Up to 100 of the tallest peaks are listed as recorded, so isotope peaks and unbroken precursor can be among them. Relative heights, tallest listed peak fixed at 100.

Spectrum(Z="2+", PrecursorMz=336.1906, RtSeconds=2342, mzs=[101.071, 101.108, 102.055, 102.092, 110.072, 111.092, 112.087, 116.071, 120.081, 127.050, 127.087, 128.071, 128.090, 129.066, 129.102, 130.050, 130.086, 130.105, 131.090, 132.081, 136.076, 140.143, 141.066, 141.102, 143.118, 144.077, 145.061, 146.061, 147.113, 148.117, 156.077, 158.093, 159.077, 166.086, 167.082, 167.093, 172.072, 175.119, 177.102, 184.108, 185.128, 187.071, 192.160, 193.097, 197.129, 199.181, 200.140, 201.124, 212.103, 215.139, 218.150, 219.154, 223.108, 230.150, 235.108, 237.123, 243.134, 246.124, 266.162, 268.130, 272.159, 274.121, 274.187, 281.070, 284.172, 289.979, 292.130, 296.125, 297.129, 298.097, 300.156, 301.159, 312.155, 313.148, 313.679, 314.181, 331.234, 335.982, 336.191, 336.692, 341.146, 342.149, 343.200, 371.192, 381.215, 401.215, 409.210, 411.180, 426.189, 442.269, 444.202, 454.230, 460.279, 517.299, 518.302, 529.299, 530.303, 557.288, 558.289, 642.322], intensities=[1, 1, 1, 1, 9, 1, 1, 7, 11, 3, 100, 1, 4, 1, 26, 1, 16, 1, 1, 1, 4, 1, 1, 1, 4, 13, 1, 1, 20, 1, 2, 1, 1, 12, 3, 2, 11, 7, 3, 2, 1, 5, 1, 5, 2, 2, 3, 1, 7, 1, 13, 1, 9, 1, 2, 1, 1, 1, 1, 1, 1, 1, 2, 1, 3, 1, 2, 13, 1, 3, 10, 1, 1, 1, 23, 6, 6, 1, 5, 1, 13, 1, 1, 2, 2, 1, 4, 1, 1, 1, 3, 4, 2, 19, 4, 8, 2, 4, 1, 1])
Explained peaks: {"101.108": "imm K", "102.055": "imm E", "127.087": "a2", "128.090": "a2 13C", "129.102": "y1-H2O", "130.086": "y1-NH3", "130.105": "y1-H2O 13C", "131.090": "y1-NH3 13C", "147.113": "y1", "148.117": "y1 13C", "159.077": "internal GE-CO", "184.108": "a3", "185.128": "internal LA", "187.071": "internal GE", "200.140": "y2-H2O", "201.124": "y2-NH3", "212.103": "b3", "215.139": "internal EL-CO", "218.150": "y2", "219.154": "y2 13C", "243.134": "internal EL", "300.156": "internal GEL", "301.159": "internal GEL 13C", "313.148": "a4", "331.234": "y3", "336.191": "parent²⁺", "336.692": "parent²⁺ 13C", "341.146": "b4", "342.149": "b4 13C", "371.192": "internal GELA", "442.269": "y4-H2O", "454.230": "b5", "460.279": "y4", "517.299": "y5", "518.302": "y5 13C"}
Possible peptides:
  GPGELAK | 0.98
Mass error: +2.5 ppm; Explained intensity: 56%; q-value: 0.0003; Source protein: Endonuclease G, mitochondrial (ENDOG, Q14249); Location: 60-66; Measured neutral mass: 670.367 Da

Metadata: The sample under study is from Homo sapiens. Recorded for this sample: material: skin stratum corneum (tape strip); clinical group: actinic keratosis lesion. For digestion, trypsin was used. How were the spectra acquired? On Q Exactive, using HCD.